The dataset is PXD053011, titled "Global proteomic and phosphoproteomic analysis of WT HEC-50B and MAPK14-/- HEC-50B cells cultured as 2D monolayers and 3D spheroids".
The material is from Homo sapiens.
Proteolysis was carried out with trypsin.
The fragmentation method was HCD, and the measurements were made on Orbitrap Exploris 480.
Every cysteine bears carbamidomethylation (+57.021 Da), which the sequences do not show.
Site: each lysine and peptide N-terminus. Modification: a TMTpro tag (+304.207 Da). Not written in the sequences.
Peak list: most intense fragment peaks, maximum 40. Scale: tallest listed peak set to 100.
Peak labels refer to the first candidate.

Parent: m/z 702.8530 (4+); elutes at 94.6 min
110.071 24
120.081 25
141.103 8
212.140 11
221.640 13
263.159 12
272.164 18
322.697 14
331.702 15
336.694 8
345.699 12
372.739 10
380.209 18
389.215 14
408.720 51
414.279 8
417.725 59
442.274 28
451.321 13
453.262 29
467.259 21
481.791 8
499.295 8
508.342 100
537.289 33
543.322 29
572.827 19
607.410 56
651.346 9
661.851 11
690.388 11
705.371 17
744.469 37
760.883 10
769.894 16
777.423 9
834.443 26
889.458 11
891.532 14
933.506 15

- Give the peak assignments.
  451.32 = y1+ +K | 508.34 = y2+ +G | 607.41 = y3+ +V | 744.47 = y4+ +H | 372.74 = y4++ | 891.53 = y5+ +F | 481.79 = y6++ +A | 661.85 = y10++ | 705.37 = y11++ +S | 769.89 = y12++ +E | 442.27 = b1+ +H | 221.64 = b1++ | 543.32 = b2+ +T | 272.16 = b2++ | 690.39 = b3+ +F | 345.70 = b3++ | 777.42 = b4+ +S | 389.22 = b4++ | 834.44 = b5+ +G | 417.73 = b5++ | 933.51 = b6+ +V | 467.26 = b6++ | 760.88 = y12-H2O++ | 889.46 = y15-H3PO4++ | 263.16 = b2-H2O++ | 336.69 = b3-H2O++ | 380.21 = b4-H2O++ | 408.72 = b5-H2O++ | 537.29 = b8-H3PO4++ | 651.35 = b10-H3PO4++ | 414.28 = a1+ | 110.07 = imm(H) | 120.08 = imm(F)

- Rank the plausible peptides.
    HTFSGVAS(ph)VESSSGEAFHVGK (99%)

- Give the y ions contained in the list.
  y1, y2, y3, y4, y5, y6, y10, y11 and y12.

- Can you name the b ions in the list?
  b1, b2, b3, b4, b5 and b6.

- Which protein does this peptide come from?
  Alpha-2-HS-glycoprotein (AHSG, P12763, Bos taurus), residues 313 to 333.

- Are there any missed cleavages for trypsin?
  No, none.